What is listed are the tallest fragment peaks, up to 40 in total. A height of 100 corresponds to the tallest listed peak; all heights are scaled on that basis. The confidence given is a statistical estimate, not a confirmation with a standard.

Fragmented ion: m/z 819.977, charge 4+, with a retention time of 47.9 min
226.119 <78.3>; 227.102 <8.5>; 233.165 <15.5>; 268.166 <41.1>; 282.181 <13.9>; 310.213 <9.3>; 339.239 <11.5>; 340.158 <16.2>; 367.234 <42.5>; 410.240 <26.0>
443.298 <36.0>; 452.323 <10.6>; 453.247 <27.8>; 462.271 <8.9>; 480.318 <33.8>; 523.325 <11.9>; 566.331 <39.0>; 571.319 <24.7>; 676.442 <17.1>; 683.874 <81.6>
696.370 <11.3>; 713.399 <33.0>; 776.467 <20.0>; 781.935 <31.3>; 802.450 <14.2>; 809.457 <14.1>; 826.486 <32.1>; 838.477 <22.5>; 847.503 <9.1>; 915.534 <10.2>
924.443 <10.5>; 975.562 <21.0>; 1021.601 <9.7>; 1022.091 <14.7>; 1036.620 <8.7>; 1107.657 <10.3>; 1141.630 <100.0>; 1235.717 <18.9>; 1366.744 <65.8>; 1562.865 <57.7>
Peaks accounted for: 443.30 is y4 | 802.45 is y7 +MEV | 915.53 is y8 +I | 1141.63 is y10 +PE | 571.32 is y10²⁺ | 1366.74 is y12 +PQ | 683.87 is y12²⁺ | 1562.87 is y14 +PV | 781.94 is y14²⁺ | 838.48 is y15²⁺ +L | 713.40 is b6 | 826.49 is b7 +L | 1036.62 is b9 +PL | 1107.66 is b10 +A | 1235.72 is b11 +Q | 696.37 is b6-NH3 | 809.46 is b7-NH3 | 233.17 is a2 | 226.12 is internal PQ | 227.10 is internal PE | 268.17 is internal PAV | 282.18 is internal PLA | 310.21 is internal VLP | 367.23 is internal PAVV | 410.24 is internal PLAQ | 453.25 is internal LPQN | 480.32 is internal PAVVL | 566.33 is internal PQNIL
Peptide call: FLPQNILPLAQPAVVLPVPQPEIMEVPKAK (strong, 90%)
Elemental formula: C155H254N36O39S
Calculated monoisotopic mass: 3275.8720 Da
Cleavages seen: 12 of 29
Protein match: Beta-casein (CSN2, P05814)
Location: 76-105
Protein's organism: Homo sapiens
Precursor neutral mass: 3275.879 Da
Order not shown by the fragments: F1-I6, P8-L9, P12-V15, P17-V18, P19-Q20, P21-E22, M24-V26, P27-K30

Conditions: organism=Homo sapiens. Experimental condition: material: breast milk. Acquired with HCD fragmentation.